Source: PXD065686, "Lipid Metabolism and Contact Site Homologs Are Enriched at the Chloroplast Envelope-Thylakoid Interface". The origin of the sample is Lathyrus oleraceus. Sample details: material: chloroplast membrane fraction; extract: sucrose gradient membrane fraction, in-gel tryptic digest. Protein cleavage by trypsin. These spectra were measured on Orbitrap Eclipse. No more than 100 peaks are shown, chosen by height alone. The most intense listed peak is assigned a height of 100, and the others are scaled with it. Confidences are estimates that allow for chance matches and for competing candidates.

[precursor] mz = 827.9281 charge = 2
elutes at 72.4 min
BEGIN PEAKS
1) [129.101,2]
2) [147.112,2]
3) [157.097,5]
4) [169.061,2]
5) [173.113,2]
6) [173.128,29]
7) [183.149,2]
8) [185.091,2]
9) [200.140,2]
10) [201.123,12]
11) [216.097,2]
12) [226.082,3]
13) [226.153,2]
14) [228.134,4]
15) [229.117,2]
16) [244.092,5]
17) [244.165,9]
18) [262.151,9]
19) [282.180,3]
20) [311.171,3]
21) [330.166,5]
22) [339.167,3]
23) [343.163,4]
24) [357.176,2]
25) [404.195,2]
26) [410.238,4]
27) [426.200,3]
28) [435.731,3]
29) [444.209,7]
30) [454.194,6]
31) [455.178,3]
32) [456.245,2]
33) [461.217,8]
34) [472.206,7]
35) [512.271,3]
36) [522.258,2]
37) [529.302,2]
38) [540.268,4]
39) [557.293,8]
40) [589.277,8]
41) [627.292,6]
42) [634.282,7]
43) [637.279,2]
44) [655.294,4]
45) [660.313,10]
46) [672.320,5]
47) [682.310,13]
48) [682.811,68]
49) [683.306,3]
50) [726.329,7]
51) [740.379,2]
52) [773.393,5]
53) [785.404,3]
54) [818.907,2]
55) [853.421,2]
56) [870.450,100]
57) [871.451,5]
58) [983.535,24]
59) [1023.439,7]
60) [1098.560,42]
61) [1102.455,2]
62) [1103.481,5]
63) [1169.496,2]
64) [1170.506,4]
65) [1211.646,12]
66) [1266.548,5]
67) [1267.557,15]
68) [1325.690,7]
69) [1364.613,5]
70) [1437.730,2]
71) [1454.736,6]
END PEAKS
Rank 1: TVENLDLPLAQGC(+57.02)PK
How sure: confident, 99%
Elemental formula: C71H119N19O24S; Precursor error: +1.2 ppm; Cleavages seen: 13 of 14; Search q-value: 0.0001; From protein: Peptide deformylase (KIW84_077053, A0A9D4VZQ5); Organism: Pisum sativum; Stretches of unproven order: T1-V2
Explained peaks:
* 129.10 = y1-H2O
* 147.11 = y1
* 173.13 = a2
* 200.14 = int. NL-CO
* 201.12 = b2
* 216.10 = int. EN-CO
* 226.08 = int. EN-H2O
* 226.15 = y2-H2O
* 228.13 = int. NL
* 229.12 = int. VE
* 244.09 = int. EN
* 244.17 = y2
* 282.18 = int. PLA
* 330.17 = b3
* 339.17 = int. ENL-H2O
* 343.16 = int. VEN
* 357.18 = int. ENL
* 404.20 = y3
* 410.24 = int. PLAQ
* 426.20 = b4-H2O
* 435.73 = y8(2+)
* 444.21 = b4
* 456.25 = int. VENL
* 461.22 = y4
* 472.21 = int. ENLD
* 529.30 = a5
* 540.27 = b5-NH3
* 557.29 = b5
* 589.28 = y5
* 627.29 = int. PLAQGC(+57.02)
* 655.29 = b6-NH3
* 660.31 = y6
* 672.32 = b6
* 773.39 = y7
* 785.40 = b7
* 853.42 = y8-NH3
* 870.45 = y8
* 871.45 = y8 13C
* 983.54 = y9
* 1098.56 = y10
* 1211.65 = y11
* 1325.69 = y12
* 1454.74 = y13